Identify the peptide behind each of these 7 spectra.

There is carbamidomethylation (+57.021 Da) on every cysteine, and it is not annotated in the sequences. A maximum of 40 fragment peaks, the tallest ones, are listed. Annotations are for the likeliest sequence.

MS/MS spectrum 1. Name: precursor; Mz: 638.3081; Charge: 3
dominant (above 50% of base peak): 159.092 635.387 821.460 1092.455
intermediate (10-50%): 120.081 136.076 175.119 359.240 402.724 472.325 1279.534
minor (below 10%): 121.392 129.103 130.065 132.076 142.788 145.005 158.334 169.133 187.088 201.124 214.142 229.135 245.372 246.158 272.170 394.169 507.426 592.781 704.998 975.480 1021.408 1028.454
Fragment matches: y5 = 635.387 | imm W = 159.092 | y6 = 821.460 | b10 = 1092.455 | y4 = 472.325 | imm Y = 136.076 | y3 = 359.240 | y6-NH3 2+ = 402.724 | y1 = 175.119 | b9 = 1021.408 | b10-CH4SO = 1028.454 | y2 = 246.158
Candidate: KVEEM[+15.9949]TDDGAWYLIAR
Est. probability: 90%
Monoisotopic mass: 1911.9037 Da
Intensity explained: 77%
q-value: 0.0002
Precursor neutral mass: 1911.902 Da

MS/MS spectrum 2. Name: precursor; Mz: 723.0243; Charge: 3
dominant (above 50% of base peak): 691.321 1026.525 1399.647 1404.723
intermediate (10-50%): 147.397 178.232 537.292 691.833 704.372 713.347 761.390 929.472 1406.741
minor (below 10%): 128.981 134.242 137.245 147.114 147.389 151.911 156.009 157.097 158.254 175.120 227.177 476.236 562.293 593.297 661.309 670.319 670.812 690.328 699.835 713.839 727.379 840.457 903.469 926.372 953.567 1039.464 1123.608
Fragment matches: y10 = 1026.525 | y9 = 929.472 | y7 = 761.390 | y11 2+ = 562.293 | y5 = 593.297 | b2 = 227.177 | y1 = 147.114
Candidate: ILEEGAGSSAEPPPAPAPDSFK
Est. probability: 90%
Monoisotopic mass: 2166.0481 Da
Intensity explained: 20%
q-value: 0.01
Precursor neutral mass: 2166.051 Da

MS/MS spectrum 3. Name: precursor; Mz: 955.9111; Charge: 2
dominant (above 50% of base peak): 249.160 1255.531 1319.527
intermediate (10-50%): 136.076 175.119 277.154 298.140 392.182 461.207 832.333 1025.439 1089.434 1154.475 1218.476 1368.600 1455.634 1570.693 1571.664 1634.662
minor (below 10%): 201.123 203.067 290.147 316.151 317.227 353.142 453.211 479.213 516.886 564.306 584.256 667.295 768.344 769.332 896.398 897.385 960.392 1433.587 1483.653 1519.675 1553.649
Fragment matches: y10-CH4SO = 1255.531 | y10 = 1319.527 | a2 = 249.160 | imm Y = 136.076 | y9-CH4SO = 1154.475 | y9 = 1218.476 | y8-CH4SO = 1025.439 | y1 = 175.119 | b2 = 277.154 | y8 = 1089.434 | y12-CH4SO = 1455.634 | y13 = 1634.662 | internal-LDS-H2O = 298.140 | y6 = 832.333 | b3 = 392.182 | b4-H2O = 461.207 | y7-CH4SO = 896.398 | b4 = 479.213 | y7 = 960.392 | y3 = 453.211 | internal-LDS = 316.151 | y4 = 584.256 | internal-DS = 203.067 | y2 = 290.147 | internal-SL = 201.123
Candidate: YLDSLTEEQTM[+15.9949]MYDR
Est. probability: 90%
Other candidates: YLDSLTEEQTMM[+15.9949]YDR (5%)
The site of the modification is ambiguous.
Monoisotopic mass: 1909.8074 Da
Intensity explained: 83%
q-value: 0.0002
Precursor neutral mass: 1909.808 Da

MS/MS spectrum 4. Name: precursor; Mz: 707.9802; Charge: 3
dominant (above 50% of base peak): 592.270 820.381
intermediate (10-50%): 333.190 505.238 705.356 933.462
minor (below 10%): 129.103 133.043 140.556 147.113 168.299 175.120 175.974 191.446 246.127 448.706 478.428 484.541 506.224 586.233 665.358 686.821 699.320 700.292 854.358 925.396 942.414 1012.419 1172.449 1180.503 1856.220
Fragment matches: y8 = 820.381 | y6 = 592.270 | y3 = 333.190 | y7 = 705.356 | y5 = 505.238 | y9 = 933.462 | imm C(cam) = 133.043 | b9-NH3 = 925.396 | b6 = 699.320 | b10-NH3 = 1012.419 | b13-H2O 2+ = 700.292 | b9 = 942.414 | b11-NH3 = 1172.449 | b11-H2O 2+ = 586.233 | b10-H2O 2+ = 506.224 | b8-NH3 = 854.358 | y1 = 175.120
Candidate: QFQGHTDGASCIDISGDGTR
Est. probability: 90%
Monoisotopic mass: 2120.9181 Da
Intensity explained: 84%
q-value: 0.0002
Precursor neutral mass: 2120.919 Da

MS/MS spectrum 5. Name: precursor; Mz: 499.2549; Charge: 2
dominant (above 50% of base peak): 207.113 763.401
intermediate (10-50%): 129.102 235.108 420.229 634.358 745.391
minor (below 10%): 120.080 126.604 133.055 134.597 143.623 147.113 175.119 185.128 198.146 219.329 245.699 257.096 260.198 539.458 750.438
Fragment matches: a2 = 207.113 | y6 = 763.401 | y5 = 634.358 | y3 = 420.229 | y1-H2O = 129.102 | b2 = 235.108 | y6-H2O = 745.391 | imm F = 120.080 | y1 = 147.113 | y2 = 260.198
Candidate: SFETICLK
Est. probability: 98%
Monoisotopic mass: 996.4950 Da
Intensity explained: 83%
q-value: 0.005
Precursor neutral mass: 996.495 Da

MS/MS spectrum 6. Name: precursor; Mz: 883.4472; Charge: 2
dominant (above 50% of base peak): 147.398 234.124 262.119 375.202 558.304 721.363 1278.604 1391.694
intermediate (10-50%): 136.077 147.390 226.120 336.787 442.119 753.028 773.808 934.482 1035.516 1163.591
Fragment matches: y11 = 1278.604 | b3 = 375.202 | y12 = 1391.694 | y5 = 558.304 | b2 = 262.119 | a2 = 234.124 | y6 = 721.363 | y9 = 1035.516 | y10 = 1163.591 | y8 = 934.482 | imm Y = 136.077
Candidate: NFILDQTNVYPSAQR
Est. probability: 99%
Monoisotopic mass: 1764.8795 Da
Intensity explained: 80%
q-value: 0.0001
Precursor neutral mass: 1764.880 Da

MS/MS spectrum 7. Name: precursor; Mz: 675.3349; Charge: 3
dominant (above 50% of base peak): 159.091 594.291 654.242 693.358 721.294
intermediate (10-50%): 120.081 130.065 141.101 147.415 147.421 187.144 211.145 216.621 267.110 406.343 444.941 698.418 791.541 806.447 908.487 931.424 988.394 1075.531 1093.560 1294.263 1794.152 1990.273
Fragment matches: b5 = 721.294 | y6 = 594.291 | y7 = 693.358 | imm W = 159.091 | b7 = 931.424 | imm F = 120.081 | b2 = 267.110 | y10 = 1093.560 | y8 = 806.447 | internal-PL = 211.145
Candidate: EHYYQPLWTLVGGGEFK
Est. probability: 90%
Monoisotopic mass: 2022.9840 Da
Intensity explained: 57%
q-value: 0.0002
Precursor neutral mass: 2022.983 Da

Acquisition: The study's record names Spodoptera frugiperda and Trichoplusia ni. The digesting enzyme was trypsin. The peak lists were processed by MaxQuant, which moves fragments of known charge to their 1+ m/z.